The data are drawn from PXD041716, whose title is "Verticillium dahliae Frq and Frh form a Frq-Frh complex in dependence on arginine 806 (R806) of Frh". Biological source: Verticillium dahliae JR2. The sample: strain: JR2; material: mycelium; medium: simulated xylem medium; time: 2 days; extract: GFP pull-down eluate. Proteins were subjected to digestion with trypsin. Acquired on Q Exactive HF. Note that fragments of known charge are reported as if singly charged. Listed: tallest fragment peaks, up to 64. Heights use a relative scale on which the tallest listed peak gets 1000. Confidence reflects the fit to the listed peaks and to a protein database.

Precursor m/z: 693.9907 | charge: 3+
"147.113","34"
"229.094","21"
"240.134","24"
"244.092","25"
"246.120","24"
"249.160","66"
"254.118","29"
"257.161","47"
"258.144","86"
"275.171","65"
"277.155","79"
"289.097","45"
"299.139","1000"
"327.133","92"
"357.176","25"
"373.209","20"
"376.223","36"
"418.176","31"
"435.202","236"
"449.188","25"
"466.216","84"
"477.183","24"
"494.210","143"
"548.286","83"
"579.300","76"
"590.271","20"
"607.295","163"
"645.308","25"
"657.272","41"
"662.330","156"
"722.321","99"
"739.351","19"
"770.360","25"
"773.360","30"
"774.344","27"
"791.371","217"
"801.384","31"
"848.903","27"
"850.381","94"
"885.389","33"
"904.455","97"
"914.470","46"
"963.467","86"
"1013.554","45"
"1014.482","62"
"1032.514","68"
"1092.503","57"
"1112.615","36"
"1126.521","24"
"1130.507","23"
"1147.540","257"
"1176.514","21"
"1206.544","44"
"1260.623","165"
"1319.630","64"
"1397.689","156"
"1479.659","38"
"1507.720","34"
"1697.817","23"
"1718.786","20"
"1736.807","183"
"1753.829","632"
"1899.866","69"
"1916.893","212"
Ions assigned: 147.113 [y1 +K], 275.171 [y2 +Q], 435.202 [y3 +C(cam)], 548.286 [y4 +L], 662.330 [y5 +N], 791.371 [y6 +E], 904.455 [y7 +I], 1032.514 [y8 +Q], 1147.540 [y9 +D], 1260.623 [y10 +I], 1397.689 [y11 +H], 848.903 [y14(2+) +GNQ], 1753.829 [y15 +G], 1916.893 [y16 +Y], 327.133 [b2 +YY], 1176.514 [b10], 257.161 [y2-H2O], 258.144 [y2-NH3], 418.176 [y3-NH3], 773.360 [y6-H2O], 774.344 [y6-NH3], 1130.507 [y9-NH3], 1507.720 [y12-H2O], 1736.807 [y15-NH3], 1899.866 [y16-NH3], 299.139 [a2], 229.094 [int(GGN)], 244.092 [int(DQ)], 289.097 [int(C(cam)Q)], 357.176 [int(IDQ)]
First choice: YYGGNQHIDQIENLC(cam)QK 99%
Molecular formula: C89H134N26O30S; Precursor mass error: +1.1 ppm; Explained intensity: 71%; Cleavages seen: 14 of 16; Protein match: Serine hydroxymethyltransferase (BJF96_g4155, A0A2J8F664); Protein positions: 78-94; Observed mass: 2078.950 Da